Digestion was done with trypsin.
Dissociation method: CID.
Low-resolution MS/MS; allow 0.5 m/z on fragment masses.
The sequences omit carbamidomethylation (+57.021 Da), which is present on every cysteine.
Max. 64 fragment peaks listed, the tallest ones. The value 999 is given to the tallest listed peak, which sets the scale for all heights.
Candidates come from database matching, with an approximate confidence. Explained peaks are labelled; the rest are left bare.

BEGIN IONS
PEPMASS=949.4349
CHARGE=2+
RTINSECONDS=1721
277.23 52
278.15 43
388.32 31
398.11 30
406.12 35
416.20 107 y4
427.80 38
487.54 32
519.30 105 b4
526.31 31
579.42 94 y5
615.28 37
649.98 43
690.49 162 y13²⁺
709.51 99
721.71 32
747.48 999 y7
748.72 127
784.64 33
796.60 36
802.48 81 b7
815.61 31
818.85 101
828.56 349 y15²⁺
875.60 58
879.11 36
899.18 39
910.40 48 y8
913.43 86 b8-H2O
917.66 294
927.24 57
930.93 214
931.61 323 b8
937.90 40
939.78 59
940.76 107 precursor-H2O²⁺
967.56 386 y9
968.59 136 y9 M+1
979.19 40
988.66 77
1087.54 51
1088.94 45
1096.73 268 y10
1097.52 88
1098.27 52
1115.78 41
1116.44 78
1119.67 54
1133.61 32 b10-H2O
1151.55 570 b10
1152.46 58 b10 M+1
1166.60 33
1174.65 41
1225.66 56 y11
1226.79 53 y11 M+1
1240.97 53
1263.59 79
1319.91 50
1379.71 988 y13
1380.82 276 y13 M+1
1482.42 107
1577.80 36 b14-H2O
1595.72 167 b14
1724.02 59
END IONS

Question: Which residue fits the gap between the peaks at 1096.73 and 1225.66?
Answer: For a gap of 128.93, the match is glutamate (E), with residue mass 129.04.

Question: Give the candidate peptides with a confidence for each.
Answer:
1) LEEM[+15.9949]PGEEGYPAYLGAR | 99%

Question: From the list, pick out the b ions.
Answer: b4, b7, b8, b10 and b14.